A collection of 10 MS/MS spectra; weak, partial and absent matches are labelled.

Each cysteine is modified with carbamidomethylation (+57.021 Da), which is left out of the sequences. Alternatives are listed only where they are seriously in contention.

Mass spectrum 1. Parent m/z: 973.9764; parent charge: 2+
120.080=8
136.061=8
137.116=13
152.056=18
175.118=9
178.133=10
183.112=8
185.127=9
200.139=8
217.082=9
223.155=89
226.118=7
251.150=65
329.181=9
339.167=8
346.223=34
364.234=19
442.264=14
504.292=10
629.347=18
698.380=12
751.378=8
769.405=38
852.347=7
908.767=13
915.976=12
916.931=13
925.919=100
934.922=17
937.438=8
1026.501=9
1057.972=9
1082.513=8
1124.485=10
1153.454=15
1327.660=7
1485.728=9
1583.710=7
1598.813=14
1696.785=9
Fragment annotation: nothing assigned
Call: unidentified
Measured neutral mass: 1945.938 Da

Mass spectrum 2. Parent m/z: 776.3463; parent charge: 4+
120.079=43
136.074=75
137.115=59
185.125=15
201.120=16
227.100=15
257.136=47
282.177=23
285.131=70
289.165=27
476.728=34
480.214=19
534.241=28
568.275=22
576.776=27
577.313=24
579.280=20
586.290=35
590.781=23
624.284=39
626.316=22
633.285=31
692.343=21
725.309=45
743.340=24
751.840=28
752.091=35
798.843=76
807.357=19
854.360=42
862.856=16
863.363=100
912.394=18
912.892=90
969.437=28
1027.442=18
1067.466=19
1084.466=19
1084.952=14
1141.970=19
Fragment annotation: 185.125 = y1, 282.177 = y2, 289.165 = y4^2, 692.343 = y5, 633.285 = y10^2, 285.131 = b2, 586.290 = b5, 476.728 = b8^2, 1067.466 = b9, 534.241 = b9^2, 590.781 = b10^2, 624.284 = y10-H2O^2, 725.309 = y12-H3PO4^2, 798.843 = y13-H3PO4^2, 863.363 = y14-H3PO4^2, 912.892 = y15-H3PO4^2, 969.437 = y16-H3PO4^2, 1084.466 = y18-H3PO4^2, 1141.970 = y19-H3PO4^2, 568.275 = b5-H2O, 257.136 = a2, 751.840 = p-H3PO4^4, 120.079 = imm. F, 752.091 = p-H3PO4^4 isotope, 1084.952 = y18-H3PO4^2 isotope
Call: HFSTLK[Label:13C(6)15N(2)]DDDLVEFS[Phospho]DLESEDDER[Label:13C(6)15N(4)]PR[Label:13C(6)15N(4)] 55%; alternatively HFSTLK[Label:13C(6)15N(2)]DDDLVEFSDLES[Phospho]EDDER[Label:13C(6)15N(4)]PR[Label:13C(6)15N(4)] 45%
The site of the modification is ambiguous.
Measured neutral mass: 3101.356 Da

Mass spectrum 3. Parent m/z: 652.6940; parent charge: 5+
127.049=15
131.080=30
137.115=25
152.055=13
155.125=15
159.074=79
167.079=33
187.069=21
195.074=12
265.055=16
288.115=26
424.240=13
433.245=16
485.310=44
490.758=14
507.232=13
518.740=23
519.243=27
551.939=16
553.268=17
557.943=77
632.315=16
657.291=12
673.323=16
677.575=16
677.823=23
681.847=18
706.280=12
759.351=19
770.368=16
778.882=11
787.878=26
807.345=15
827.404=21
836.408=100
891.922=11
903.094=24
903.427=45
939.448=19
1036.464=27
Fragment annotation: nothing assigned
Call: no peptide assigned
Measured neutral mass: 3258.434 Da

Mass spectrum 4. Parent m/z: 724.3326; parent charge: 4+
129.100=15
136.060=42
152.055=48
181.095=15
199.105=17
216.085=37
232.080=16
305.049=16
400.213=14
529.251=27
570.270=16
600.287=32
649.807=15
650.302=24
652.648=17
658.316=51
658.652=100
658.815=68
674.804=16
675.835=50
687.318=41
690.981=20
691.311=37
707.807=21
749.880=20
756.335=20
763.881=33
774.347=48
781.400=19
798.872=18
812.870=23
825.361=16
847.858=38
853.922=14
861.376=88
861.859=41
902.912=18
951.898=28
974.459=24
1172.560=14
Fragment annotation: nothing assigned
Call: unidentified
Measured neutral mass: 2893.301 Da

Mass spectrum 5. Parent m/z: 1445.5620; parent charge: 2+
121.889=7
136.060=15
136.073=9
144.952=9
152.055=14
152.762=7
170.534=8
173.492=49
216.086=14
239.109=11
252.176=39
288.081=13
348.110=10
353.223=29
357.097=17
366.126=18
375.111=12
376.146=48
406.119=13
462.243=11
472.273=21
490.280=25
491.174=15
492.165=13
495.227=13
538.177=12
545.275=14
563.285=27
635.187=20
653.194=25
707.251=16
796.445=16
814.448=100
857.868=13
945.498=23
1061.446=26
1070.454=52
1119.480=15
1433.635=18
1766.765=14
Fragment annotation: nothing assigned
Call: not identified
Measured neutral mass: 2889.109 Da

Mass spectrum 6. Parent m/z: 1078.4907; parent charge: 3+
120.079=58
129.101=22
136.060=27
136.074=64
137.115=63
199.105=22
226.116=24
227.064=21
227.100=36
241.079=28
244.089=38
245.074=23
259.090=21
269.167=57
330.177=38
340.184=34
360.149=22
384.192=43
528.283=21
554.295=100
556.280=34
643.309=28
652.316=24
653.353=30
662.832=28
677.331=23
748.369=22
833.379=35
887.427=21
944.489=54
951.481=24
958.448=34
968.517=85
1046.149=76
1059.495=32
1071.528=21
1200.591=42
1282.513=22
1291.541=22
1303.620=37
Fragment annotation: nothing assigned
Call: unassigned
Measured neutral mass: 3232.450 Da

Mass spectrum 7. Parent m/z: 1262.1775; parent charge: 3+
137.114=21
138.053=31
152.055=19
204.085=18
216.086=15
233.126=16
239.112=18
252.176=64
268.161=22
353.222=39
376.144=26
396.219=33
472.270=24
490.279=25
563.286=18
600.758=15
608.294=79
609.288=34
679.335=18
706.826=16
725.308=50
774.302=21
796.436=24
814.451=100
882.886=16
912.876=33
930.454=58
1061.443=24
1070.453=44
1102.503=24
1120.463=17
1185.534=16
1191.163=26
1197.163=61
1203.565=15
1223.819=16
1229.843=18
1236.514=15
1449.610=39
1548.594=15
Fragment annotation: nothing assigned
Call: unidentified
Measured neutral mass: 3783.511 Da

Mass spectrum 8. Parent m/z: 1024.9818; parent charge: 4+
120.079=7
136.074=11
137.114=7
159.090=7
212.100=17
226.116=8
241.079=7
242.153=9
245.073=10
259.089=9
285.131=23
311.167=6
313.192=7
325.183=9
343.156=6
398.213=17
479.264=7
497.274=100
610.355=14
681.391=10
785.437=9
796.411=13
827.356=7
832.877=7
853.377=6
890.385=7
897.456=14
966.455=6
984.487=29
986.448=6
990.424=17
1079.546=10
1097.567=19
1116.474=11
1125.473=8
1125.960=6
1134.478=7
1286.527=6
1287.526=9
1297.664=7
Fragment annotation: 242.153 = y2, 313.192 = y3, 497.274 = y5, 610.355 = y6, 681.391 = y7, 796.411 = y8, 897.456 = y9, 984.487 = y10, 1097.567 = y11, 1297.664 = y13, 285.131 = b2, 398.213 = b3, 827.356 = b6, 1286.527 = b10, 832.877 = b13^2, 890.385 = b14^2, 990.424 = b16^2, 137.114 = y1-H2O, 479.264 = y5-H2O, 966.455 = y10-H2O, 1079.546 = y11-H2O, 1125.473 = b19-H3PO4^2, 1287.526 = b22-H3PO4^2, 212.100 = internal NP, 245.073 = internal ED, 325.183 = internal PNL, 343.156 = internal PSAS, 120.079 = imm. F, 159.090 = imm. W, 1125.960 = b19-H3PO4^2 isotope
Call: FHINWEDNTEK[Label:13C(6)15N(2)]LEDAES[Phospho]SNPNLQSLLSTDALPSASK[Label:13C(6)15N(2)] 45%; alternatively FHINWEDNTEK[Label:13C(6)15N(2)]LEDAESS[Phospho]NPNLQSLLSTDALPSASK[Label:13C(6)15N(2)] 40%; alternatively FHINWEDNTEK[Label:13C(6)15N(2)]LEDAESSNPNLQS[Phospho]LLSTDALPSASK[Label:13C(6)15N(2)] 10%
The site of the modification is ambiguous.
Measured neutral mass: 4095.898 Da

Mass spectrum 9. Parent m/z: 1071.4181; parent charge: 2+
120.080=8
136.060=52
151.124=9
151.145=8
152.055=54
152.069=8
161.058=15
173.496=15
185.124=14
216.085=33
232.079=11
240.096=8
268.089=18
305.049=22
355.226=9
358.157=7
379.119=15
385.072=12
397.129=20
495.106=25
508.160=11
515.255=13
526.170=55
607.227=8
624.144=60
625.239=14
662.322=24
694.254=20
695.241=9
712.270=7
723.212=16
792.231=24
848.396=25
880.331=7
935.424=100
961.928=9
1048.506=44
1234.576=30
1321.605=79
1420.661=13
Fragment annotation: 185.124 = y1, 355.226 = y3, 515.255 = y4, 662.322 = y5, 848.396 = y6, 935.424 = y7, 1048.506 = y8, 1234.576 = y9, 1321.605 = y10, 1420.661 = y11, 495.106 = b4-H3PO4, 624.144 = b5-H3PO4, 723.212 = b6-H3PO4, 358.157 = internal EEV, 120.080 = imm. F
Call: [Acetyl]-S[Phospho]SS[Phospho]EEVSWISWFCGLR[Label:13C(6)15N(4)] 45%; alternatively [Acetyl]-S[Phospho]S[Phospho]SEEVSWISWFCGLR[Label:13C(6)15N(4)] 35%; alternatively [Acetyl]-SS[Phospho]S[Phospho]EEVSWISWFCGLR[Label:13C(6)15N(4)] 20%
The site of the modification is ambiguous.
Measured neutral mass: 2140.822 Da

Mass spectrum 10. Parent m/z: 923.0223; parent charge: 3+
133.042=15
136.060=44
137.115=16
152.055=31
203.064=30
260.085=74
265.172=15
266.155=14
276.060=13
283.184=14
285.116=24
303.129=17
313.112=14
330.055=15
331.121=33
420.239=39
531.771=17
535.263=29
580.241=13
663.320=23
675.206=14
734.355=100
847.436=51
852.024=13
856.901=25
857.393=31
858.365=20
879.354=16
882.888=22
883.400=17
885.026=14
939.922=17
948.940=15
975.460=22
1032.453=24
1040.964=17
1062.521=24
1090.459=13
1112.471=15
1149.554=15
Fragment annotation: 283.184 = y2, 420.239 = y3, 535.263 = y4, 663.320 = y5, 734.355 = y6, 847.436 = y7, 1062.521 = y9, 531.771 = y9^2, 1149.554 = y10, 203.064 = b2, 260.085 = b3, 331.121 = b4, 137.115 = y1-H2O, 265.172 = y2-H2O, 266.155 = y2-NH3, 856.901 = y15-H3PO4^2, 948.940 = y17-H3PO4^2, 1032.453 = y18-H3PO4^2, 313.112 = b4-H2O, 675.206 = b7-H3PO4, 303.129 = a4, 276.060 = internal CD, 133.042 = imm. C(cam), 857.393 = y15-H3PO4^2 isotope
Call: SDGACDS[Phospho]PSS[Phospho]DK[Label:13C(6)15N(2)]ENSSQIAQDHQK[Label:13C(6)15N(2)] 70%; alternatively SDGACDS[Phospho]PS[Phospho]SDK[Label:13C(6)15N(2)]ENSSQIAQDHQK[Label:13C(6)15N(2)] 20%; alternatively SDGACDS[Phospho]PSSDK[Label:13C(6)15N(2)]ENS[Phospho]SQIAQDHQK[Label:13C(6)15N(2)] 10%
The site of the modification is ambiguous.
Measured neutral mass: 2766.045 Da

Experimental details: The sample originates from Homo sapiens. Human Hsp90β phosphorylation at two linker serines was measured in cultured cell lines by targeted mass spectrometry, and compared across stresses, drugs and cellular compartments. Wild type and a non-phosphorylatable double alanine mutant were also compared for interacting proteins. Note that the instrument was Orbitrap Fusion.